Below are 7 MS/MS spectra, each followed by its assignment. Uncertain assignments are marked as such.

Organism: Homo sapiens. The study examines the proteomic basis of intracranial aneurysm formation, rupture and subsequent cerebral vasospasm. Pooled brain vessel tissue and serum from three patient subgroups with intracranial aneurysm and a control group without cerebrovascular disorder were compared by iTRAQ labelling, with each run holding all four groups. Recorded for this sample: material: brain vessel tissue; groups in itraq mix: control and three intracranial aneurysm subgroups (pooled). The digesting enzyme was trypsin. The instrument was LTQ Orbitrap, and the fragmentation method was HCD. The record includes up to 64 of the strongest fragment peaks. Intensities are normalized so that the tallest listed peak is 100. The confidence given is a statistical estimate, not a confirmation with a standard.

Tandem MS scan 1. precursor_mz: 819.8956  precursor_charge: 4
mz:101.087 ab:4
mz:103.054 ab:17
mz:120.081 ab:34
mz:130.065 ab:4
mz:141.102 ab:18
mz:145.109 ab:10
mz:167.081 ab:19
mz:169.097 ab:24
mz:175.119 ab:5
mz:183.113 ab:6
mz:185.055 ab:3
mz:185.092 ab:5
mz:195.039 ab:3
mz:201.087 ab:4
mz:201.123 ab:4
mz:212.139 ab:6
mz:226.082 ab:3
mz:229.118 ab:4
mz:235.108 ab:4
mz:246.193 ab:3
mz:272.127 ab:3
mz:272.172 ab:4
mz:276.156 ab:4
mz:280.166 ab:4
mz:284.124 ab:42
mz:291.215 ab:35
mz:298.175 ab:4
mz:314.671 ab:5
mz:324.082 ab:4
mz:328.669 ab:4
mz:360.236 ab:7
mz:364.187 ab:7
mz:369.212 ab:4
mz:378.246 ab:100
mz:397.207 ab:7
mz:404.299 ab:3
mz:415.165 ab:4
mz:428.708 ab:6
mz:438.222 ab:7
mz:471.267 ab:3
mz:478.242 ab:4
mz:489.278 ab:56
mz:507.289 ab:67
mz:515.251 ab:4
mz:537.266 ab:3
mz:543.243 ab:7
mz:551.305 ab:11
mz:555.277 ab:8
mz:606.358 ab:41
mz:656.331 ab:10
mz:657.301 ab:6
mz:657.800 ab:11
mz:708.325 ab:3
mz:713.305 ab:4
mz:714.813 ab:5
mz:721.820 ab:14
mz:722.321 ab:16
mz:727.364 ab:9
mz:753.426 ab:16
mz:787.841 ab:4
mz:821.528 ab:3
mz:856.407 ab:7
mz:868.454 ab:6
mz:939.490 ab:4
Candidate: [+144.1021]-SHC[+71.0371]IAEVENDEMPADLPSLAADFVESK[+144.1021] [70%]
Assignments:
291.215,y1+
378.246,y2+
507.289,y3+
606.358,y4+
753.426,y5+
868.454,y6+
939.490,y7+
543.243,b3+
272.127,b3++
656.331,b4+
328.669,b4++
727.364,b5+
364.187,b5++
856.407,b6+
428.708,b6++
478.242,b7++
657.301,b10++
721.820,b11++
360.236,y2-H2O+
489.278,y3-H2O+
713.305,b11-NH3++
515.251,a3+
141.102,internal PA-CO
167.081,internal PS-H2O
169.097,internal PA
183.113,internal SL-H2O
185.092,internal PS
201.087,internal AE
201.123,internal SL
229.118,internal EV
280.166,internal LPS-H2O
284.124,internal PAD
298.175,internal LPS
369.212,internal PSLA
397.207,internal PADL
415.165,internal MPAD
555.277,internal PSLAAD
120.081,immonium F
145.109,intact tag
722.321,b11++ 13C

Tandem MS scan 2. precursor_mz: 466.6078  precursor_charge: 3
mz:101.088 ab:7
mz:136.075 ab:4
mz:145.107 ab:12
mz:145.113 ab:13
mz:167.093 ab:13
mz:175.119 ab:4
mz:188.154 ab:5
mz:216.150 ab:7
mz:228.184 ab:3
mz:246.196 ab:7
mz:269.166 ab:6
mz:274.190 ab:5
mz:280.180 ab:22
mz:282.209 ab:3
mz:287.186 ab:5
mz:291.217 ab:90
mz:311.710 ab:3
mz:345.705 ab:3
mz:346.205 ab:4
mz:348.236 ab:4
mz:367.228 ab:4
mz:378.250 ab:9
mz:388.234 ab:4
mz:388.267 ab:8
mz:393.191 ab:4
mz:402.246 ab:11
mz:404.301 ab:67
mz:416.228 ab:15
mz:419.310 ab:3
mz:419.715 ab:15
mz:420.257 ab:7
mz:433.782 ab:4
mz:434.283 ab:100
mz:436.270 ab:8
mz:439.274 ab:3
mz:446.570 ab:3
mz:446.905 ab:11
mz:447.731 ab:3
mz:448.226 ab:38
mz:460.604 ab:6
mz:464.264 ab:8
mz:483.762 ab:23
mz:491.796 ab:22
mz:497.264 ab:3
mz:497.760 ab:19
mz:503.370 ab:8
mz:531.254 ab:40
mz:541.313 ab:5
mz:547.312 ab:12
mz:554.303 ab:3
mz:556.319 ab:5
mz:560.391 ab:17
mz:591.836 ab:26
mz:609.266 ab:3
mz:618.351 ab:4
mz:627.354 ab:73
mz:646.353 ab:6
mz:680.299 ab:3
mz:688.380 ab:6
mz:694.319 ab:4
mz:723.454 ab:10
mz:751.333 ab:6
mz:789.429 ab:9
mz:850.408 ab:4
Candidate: [+144.1021]-AAEEVRH[+57.0215]LK[+144.1021] [35%]; or [+144.1021]-AAEE[+57.0215]VRHLK[+144.1021] [10%]
Assignments, taking the likeliest candidate:
291.217,y1+
404.301,y2+
491.796,y6++
556.319,y7++
591.836,y8++
216.150,b1+
287.186,b2+
416.228,b3+
497.760,b7++
554.303,b8++
274.190,y1-NH3+
547.312,y7-H2O++
188.154,a1+
388.234,a3+
460.604,precursor-H2O+++

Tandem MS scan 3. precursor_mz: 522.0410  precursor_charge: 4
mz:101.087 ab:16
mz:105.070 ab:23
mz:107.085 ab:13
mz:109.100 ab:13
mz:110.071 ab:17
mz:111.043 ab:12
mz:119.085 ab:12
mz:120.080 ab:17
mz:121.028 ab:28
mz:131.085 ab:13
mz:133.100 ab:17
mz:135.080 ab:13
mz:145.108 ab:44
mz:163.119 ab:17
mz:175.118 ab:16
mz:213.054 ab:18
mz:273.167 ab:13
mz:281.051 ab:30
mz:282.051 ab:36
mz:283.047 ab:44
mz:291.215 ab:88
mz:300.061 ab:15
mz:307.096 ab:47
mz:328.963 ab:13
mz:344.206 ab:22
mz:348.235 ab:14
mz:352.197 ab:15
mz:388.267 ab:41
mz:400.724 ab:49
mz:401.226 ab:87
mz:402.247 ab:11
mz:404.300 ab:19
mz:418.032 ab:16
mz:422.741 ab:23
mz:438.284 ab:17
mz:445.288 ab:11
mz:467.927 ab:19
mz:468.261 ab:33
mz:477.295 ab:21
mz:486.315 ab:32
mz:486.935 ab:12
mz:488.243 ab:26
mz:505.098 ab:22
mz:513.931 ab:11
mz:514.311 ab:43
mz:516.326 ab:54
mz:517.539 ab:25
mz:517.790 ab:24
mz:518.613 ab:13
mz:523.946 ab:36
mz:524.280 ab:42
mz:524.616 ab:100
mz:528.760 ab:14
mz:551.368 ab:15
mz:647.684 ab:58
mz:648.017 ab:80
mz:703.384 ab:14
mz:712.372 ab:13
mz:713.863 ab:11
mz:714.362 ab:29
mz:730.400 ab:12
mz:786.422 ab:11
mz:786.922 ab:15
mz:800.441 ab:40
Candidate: [+144.1021]-GAAGLP[+15.9949]GP[+15.9949]K[+144.1021]GDRGDAGPK[+144.1021] [70%]
Assignments:
291.215,y1+
388.267,y2+
445.288,y3+
516.326,y4+
422.741,y7++
467.927,y11+++
486.935,y12+++
786.422,y13++
524.616,y13+++
273.167,b2+
344.206,b3+
401.226,b4+
514.311,b5+
523.946,b14+++
486.315,a5+
517.539,precursor-H2O++++
145.108,intact tag
517.790,precursor-H2O++++ 13C
524.280,b14+++ 13C
786.922,y13++ 13C

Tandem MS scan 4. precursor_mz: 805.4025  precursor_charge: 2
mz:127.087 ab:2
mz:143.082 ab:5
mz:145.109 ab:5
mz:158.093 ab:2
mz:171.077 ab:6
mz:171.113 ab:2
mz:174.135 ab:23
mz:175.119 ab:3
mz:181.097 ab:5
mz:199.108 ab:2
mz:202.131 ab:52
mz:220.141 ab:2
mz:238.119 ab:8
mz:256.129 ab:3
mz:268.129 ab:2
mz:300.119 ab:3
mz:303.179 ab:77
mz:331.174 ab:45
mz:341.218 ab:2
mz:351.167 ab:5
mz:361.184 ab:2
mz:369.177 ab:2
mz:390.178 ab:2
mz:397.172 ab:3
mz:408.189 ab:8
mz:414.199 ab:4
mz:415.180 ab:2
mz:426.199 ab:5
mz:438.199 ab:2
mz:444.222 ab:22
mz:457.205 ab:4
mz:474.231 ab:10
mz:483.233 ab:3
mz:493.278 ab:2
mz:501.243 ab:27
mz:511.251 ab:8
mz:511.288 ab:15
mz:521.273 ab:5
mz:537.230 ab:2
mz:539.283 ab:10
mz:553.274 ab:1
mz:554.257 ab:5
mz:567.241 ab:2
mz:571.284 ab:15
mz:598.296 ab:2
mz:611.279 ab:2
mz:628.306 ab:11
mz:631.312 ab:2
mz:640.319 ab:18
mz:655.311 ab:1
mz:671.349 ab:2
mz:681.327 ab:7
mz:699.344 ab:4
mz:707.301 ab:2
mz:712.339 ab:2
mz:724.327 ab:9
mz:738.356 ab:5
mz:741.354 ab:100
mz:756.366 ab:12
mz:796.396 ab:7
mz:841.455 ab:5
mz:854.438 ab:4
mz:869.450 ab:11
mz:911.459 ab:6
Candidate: [+144.1021]-GEP[+15.9949]GPTGLP[+15.9949]GPP[+15.9949]GER [75%]
Assignments:
175.119,y1+
361.184,y3+
474.231,y4+
571.284,y5+
628.306,y6+
741.354,y7+
854.438,y8+
911.459,y9+
640.319,y13++
202.131,b1+
331.174,b2+
444.222,b3+
501.243,b4+
598.296,b5+
699.344,b6+
756.366,b7+
869.450,b8+
158.093,y1-NH3+
457.205,y4-NH3+
553.274,y5-H2O+
554.257,y5-NH3+
611.279,y6-NH3+
724.327,y7-NH3+
631.312,y13-H2O++
483.233,b4-H2O+
681.327,b6-H2O+
738.356,b7-H2O+
174.135,a1+
303.179,a2+
671.349,a6+
841.455,a8+
796.396,precursor-H2O++
143.082,internal P[+15.9949]G-CO
171.077,internal P[+15.9949]G
171.113,internal GL
181.097,internal PT-H2O
199.108,internal PT
238.119,internal GPT-H2O
256.129,internal GPT
268.129,internal P[+15.9949]GP
300.119,internal EP[+15.9949]G
369.177,internal P[+15.9949]GPT
397.172,internal EP[+15.9949]GP
426.199,internal P[+15.9949]GPTG
438.199,internal P[+15.9949]GPP[+15.9949]G
539.283,internal P[+15.9949]GPTGL
567.241,internal P[+15.9949]GPP[+15.9949]GE
145.109,intact tag

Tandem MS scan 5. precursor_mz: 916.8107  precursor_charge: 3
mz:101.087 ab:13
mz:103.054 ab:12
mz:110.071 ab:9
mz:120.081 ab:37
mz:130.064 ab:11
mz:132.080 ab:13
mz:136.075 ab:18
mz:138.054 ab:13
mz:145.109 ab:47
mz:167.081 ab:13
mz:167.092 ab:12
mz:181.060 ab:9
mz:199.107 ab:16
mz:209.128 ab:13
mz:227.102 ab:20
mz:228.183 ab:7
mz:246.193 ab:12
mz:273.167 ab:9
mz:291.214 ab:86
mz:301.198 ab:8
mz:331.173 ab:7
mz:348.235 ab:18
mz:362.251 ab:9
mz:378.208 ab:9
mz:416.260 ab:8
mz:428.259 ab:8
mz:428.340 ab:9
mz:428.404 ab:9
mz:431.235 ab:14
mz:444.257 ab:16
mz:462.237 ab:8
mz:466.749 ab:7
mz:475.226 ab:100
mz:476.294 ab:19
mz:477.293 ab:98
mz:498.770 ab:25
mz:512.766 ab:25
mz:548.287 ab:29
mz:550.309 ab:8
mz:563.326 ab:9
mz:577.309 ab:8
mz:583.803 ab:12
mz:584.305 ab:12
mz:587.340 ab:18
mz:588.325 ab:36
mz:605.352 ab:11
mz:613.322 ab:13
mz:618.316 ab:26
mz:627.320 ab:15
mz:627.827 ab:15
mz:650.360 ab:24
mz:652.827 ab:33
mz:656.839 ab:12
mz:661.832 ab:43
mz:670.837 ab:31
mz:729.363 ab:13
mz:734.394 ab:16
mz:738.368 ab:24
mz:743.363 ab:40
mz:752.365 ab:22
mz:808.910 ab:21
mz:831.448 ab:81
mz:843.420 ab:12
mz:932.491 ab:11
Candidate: [+144.1021]-QSN[+0.9840]NK[+144.1021]YAASSYLSLTPEQWK[+144.1021] [95%]
Monoisotopic mass: 2747.4132 Da
Error: -1.1 ppm
Backbone bonds with an ion: 16 of 19
Assignments:
291.214,y1+
477.293,y2+
605.352,y3+
734.394,y4+
831.448,y5+
932.491,y6+
466.749,y6++
273.167,b1+
475.226,b3+
431.235,b5++
512.766,b6++
548.287,b7++
583.803,b8++
627.320,b9++
670.837,b10++
752.365,b11++
808.910,b12++
587.340,y3-H2O+
588.325,y3-NH3+
618.316,b9-H2O++
661.832,b10-H2O++
743.363,b11-H2O++
843.420,b13-H2O++
199.107,internal TP
227.102,internal PE
550.309,internal NK[+144.1021]Y
136.075,immonium Y
145.109,intact tag
584.305,b8++ 13C
627.827,b9++ 13C

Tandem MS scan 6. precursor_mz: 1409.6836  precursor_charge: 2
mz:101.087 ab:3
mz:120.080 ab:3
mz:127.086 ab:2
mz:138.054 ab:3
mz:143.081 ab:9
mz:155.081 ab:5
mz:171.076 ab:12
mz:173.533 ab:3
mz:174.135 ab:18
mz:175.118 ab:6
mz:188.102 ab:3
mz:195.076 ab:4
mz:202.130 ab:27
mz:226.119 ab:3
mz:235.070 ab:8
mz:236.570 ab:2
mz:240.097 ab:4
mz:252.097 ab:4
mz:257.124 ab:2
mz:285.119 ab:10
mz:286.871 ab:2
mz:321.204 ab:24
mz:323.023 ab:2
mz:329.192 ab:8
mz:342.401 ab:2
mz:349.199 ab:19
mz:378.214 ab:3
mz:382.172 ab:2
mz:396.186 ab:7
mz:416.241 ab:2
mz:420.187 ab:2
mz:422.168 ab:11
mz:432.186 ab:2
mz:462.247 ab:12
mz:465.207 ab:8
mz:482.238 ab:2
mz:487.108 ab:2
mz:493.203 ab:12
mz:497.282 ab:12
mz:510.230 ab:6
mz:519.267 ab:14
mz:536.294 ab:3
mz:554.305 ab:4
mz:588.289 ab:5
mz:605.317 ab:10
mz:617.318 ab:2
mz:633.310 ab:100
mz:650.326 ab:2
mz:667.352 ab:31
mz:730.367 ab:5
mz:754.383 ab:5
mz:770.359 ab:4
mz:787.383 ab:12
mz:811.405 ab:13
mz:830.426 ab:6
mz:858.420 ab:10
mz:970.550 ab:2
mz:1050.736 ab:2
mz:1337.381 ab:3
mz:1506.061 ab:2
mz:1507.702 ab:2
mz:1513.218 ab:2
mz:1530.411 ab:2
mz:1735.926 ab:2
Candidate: [+144.1021]-GFP[+15.9949]GNPGAP[+15.9949]GSP[+15.9949]GPAGQQGAIGSP[+15.9949]GPAGPR [65%]
Assignments:
175.118,y1+
329.192,y3+
497.282,y5+
554.305,y6+
667.352,y7+
754.383,y8+
811.405,y9+
202.130,b1+
349.199,b2+
462.247,b3+
519.267,b4+
633.310,b5+
730.367,b6+
787.383,b7+
858.420,b8+
650.326,y7-NH3+
770.359,b7-NH3+
174.135,a1+
321.204,a2+
605.317,a5+
830.426,a8+
127.086,internal PG-CO
143.081,internal P[+15.9949]G-CO
155.081,internal PG
171.076,internal P[+15.9949]G
226.119,internal PGA
257.124,internal QQ
285.119,internal P[+15.9949]GN
382.172,internal P[+15.9949]GNP
396.186,internal PGAP[+15.9949]G
432.186,internal FP[+15.9949]GN
482.238,internal PAGQQ
510.230,internal P[+15.9949]GNPGA
120.080,immonium F

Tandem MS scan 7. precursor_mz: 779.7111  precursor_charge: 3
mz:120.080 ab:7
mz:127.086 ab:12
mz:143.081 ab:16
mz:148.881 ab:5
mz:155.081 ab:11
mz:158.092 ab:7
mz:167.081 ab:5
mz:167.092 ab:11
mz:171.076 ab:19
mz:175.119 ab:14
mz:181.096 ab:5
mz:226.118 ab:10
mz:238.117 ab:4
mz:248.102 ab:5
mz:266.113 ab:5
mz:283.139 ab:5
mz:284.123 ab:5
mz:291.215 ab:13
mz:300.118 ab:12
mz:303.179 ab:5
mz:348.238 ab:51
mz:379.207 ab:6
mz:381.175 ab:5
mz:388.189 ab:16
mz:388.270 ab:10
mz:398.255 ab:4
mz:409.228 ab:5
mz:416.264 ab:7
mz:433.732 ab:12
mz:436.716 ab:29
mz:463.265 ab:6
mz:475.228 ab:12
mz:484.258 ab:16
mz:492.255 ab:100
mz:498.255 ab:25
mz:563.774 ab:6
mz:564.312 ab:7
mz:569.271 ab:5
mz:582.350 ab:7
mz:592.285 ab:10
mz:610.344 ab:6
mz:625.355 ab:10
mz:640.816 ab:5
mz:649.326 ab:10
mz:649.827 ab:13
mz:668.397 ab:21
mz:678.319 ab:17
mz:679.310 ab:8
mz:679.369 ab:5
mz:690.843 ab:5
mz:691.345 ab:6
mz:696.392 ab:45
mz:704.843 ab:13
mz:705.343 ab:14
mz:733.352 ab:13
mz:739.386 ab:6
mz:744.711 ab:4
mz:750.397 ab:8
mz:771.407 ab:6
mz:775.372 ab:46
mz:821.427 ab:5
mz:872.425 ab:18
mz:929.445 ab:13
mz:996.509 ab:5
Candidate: [+144.1021]-RGPP[+15.9949]GAP[+15.9949]GEMGPQGPPGEP[+15.9949]GFR [70%]
Assignments:
175.119,y1+
379.207,y3+
492.255,y4+
678.319,y6+
775.372,y7+
388.189,y7++
872.425,y8+
436.716,y8++
929.445,y9+
625.355,b5+
696.392,b6+
433.732,b8++
498.255,b9++
563.774,b10++
592.285,b11++
640.816,b12++
704.843,b13++
733.352,b14++
158.092,y1-NH3+
475.228,y4-NH3+
238.117,y4-NH3++
569.271,y11-NH3++
679.369,b6-NH3+
668.397,a6+
127.086,internal GP-CO
143.081,internal P[+15.9949]G-CO
155.081,internal GP
171.076,internal P[+15.9949]G
226.118,internal PQ
266.113,internal PGE-H2O
283.139,internal GPQ
284.123,internal PGE
300.118,internal P[+15.9949]GE
381.175,internal PPGE
120.080,immonium F
705.343,b13++ 13C